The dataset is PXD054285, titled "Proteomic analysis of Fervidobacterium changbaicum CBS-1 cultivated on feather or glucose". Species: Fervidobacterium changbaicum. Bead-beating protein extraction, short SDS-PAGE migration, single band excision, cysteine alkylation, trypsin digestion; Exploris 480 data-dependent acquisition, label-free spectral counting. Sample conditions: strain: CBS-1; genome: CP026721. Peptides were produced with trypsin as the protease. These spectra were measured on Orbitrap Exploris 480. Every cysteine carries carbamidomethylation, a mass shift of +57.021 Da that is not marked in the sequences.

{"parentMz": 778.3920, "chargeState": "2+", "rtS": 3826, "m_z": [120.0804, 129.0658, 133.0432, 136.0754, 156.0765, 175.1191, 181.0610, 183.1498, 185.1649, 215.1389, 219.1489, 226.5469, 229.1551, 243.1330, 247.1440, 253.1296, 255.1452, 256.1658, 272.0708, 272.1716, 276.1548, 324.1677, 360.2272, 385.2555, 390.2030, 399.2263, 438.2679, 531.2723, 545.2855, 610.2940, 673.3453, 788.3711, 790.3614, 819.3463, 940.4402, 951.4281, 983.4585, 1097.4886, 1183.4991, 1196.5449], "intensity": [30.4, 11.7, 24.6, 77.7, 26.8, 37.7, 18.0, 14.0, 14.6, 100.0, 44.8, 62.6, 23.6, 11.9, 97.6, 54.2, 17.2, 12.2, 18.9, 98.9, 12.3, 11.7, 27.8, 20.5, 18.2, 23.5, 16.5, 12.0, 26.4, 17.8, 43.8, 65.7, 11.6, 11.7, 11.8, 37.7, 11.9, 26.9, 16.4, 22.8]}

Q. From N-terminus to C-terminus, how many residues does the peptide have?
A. Length: 15 residues.

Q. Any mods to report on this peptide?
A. No, nothing to report.

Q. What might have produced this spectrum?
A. VFIVDGSEVSQAAPH
ID confidence: 99%
Also possible: nothing close

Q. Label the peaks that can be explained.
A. y1 (156.08); y2 (253.13); y3 (324.17); y6 (610.29); y11 (1097.49); y12 (1196.54); b2 (247.14); b3 (360.23); a2 (219.15); Imm-F (120.08)

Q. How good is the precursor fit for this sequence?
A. m/z calculated: 778.3912. Resulting error: +1.0 ppm.

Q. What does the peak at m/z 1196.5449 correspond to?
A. m/z: 1196.5449 | Ion: y12 | Description: the last 12 residues (VDGSEVSQAAPH), charge 1+

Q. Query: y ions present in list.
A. y1, y2, y3, y6, y11 and y12.

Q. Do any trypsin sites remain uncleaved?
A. Missed cleavages: none.